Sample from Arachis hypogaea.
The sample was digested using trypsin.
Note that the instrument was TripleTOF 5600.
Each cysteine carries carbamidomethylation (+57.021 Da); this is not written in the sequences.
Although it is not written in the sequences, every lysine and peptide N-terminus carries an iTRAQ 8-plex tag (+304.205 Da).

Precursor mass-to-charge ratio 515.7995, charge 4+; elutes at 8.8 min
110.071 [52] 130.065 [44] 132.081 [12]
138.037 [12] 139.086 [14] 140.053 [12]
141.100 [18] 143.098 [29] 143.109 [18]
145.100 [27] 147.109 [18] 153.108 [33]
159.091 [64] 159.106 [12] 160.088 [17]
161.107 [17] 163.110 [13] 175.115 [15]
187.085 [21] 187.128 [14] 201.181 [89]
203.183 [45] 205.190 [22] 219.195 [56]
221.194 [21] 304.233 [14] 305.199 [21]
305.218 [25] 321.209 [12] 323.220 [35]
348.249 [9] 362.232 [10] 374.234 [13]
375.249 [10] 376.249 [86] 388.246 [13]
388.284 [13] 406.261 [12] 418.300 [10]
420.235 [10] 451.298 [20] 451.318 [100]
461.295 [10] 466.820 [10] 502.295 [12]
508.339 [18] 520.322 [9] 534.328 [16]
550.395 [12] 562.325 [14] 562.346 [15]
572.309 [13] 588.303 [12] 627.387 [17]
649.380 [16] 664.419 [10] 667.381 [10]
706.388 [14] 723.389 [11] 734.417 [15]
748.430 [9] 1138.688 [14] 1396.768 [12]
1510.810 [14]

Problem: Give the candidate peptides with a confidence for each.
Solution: AWSGKEENVK (confidence 0.99)

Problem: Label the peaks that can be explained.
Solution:
* 451.318 = y_1
* 550.395 = y_2
* 664.419 = y_3
* 376.249 = b_1
* 562.325 = b_2
* 706.388 = b_4
* 1138.688 = b_5
* 1396.768 = b_7
* 1510.810 = b_8
* 348.249 = a_1
* 534.328 = a_2
* 159.091 = Imm-W

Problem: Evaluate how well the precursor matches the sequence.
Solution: The deviation from the calculated m/z of 515.8030 is -6.8 ppm.

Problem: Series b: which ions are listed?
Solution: b1, b2, b4, b5, b7 and b8.